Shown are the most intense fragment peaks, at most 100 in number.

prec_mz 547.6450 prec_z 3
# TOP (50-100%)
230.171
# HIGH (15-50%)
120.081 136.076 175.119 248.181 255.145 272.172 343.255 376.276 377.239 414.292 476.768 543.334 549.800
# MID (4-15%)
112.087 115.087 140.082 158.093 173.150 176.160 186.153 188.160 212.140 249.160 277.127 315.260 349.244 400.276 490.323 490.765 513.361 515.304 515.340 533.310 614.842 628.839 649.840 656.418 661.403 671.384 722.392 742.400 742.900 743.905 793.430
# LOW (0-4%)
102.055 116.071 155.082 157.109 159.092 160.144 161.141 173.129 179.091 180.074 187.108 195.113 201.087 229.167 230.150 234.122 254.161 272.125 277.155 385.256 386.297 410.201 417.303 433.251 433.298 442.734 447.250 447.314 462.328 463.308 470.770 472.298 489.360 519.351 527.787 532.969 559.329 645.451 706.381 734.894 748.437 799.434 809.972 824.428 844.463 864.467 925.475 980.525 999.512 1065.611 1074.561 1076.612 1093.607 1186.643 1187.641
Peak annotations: none
Possible sequences: unknown

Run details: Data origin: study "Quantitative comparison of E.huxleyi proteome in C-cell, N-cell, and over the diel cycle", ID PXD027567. Sample: Emiliania huxleyi. Protease used: trypsin. Fragmentation: HCD; instrument: Q Exactive HF.